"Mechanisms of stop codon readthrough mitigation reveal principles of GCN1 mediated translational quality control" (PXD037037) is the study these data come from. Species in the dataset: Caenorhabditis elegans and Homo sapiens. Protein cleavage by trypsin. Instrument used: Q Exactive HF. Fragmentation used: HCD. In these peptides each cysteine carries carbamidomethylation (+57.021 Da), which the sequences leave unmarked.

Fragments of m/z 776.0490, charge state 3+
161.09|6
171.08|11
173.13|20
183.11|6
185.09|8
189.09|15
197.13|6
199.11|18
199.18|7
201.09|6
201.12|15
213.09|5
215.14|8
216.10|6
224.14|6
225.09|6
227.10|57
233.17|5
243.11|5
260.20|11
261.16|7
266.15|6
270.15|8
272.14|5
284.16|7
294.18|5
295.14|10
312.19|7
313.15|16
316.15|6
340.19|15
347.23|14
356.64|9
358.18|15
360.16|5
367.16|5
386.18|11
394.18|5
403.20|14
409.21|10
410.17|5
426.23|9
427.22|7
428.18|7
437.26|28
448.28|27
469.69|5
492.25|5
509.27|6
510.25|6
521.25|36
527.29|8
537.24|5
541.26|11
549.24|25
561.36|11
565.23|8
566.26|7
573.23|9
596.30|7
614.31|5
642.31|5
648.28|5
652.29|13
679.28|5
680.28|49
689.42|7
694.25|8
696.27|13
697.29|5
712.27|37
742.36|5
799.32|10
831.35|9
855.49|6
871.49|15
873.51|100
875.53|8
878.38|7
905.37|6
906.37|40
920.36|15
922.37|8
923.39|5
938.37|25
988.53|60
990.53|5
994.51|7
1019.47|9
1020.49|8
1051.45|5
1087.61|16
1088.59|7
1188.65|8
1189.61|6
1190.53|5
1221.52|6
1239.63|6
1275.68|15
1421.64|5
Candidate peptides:
#1 RDNYM(diox)PEISTVDPSQLTSIK, 0.90
Modified residues: dioxidation on M5
Theoretical neutral mass: 2325.1158 Da
Precursor mass error: +4.0 ppm
Matched intensity: 46%
Cleavages seen: 14 of 19
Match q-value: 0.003
Taxon: Caenorhabditis elegans
Order taken from the database: R1-D2, P6-E7, T10-V11, P13-S14, I19-K20
Labelled peaks:
| m/z | ion |
|---|---|
| 260.20 | y2 |
| 347.23 | y3 |
| 448.28 | y4 |
| 561.36 | y5 |
| 689.42 | y6 |
| 873.51 | y8 |
| 437.26 | y8^2 |
| 988.53 | y9 |
| 1188.65 | y11 |
| 1275.68 | y12 |
| 272.14 | b2 |
| 386.18 | b3 |
| 549.24 | b4 |
| 712.27 | b5 |
| 356.64 | b5^2 |
| 938.37 | b7 |
| 469.69 | b7^2 |
| 1051.45 | b8 |
| 855.49 | y8-18 |
| 694.25 | b5-18 |
| 920.36 | b7-18 |
| 1221.52 | b10-18 |
| 358.18 | a3 |
| 521.25 | a4 |
| 295.14 | PSQ-18 internal |
| 313.15 | PSQ internal |
| 316.15 | TVD internal |
| 340.19 | PEI internal |
| 426.23 | PSQL internal |
| 428.18 | DPSQ internal |
| 614.31 | PSQLTS internal |